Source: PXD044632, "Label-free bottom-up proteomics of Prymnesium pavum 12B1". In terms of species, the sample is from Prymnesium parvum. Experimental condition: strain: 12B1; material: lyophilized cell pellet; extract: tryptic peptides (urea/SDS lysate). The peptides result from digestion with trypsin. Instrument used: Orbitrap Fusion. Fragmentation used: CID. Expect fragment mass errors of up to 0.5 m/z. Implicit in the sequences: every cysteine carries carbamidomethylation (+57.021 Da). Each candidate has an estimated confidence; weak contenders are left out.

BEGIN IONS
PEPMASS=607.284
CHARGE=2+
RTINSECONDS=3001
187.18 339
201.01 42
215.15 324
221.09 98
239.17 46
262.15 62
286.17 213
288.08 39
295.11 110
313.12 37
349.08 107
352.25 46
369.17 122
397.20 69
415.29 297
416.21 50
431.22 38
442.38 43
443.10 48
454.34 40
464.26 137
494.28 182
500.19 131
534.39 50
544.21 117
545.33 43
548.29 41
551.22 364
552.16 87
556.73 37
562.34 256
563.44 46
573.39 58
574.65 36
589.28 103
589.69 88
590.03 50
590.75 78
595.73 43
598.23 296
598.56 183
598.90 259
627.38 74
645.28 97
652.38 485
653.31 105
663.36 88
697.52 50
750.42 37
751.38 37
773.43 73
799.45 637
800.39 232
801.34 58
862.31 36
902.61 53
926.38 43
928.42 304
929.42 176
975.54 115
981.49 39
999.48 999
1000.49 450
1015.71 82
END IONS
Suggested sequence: TLAEFTSDSSR
Probability: 0.99
Theoretical neutral mass: 1212.5622 Da
Matched intensity: 70%
Backbone bonds with an ion: 8 of 10
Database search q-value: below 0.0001
Protein: RNA helicase (AB1Y20_004494, A0AB34IZE0)
Position in protein: 432-442
Species: Prymnesium parvum
Neutral mass: 1212.553 Da
Order taken from the database: T1-L2, S10-R11
Assigned peaks: y9 (999.48) | y7 (799.45) | y6 (652.38) | y9 13C (1000.49) | y5 (551.22) | a2 (187.18) | b2 (215.15) | y8 (928.42) | b4 (415.29) | p-H2O²⁺ (598.23) | b5 (562.34) | y7 13C (800.39) | b3 (286.17) | y8 13C (929.42) | y4 (464.26) | y9²⁺ (500.19) | y3 (349.08) | y6 13C (653.31) | b6-H2O (645.28) | b6 (663.36) | y5 13C (552.16) | b4-H2O (397.20) | y2 (262.15) | b4 13C (416.21) | b5 13C (563.44) | y9-H2O (981.49) | b7 (750.42)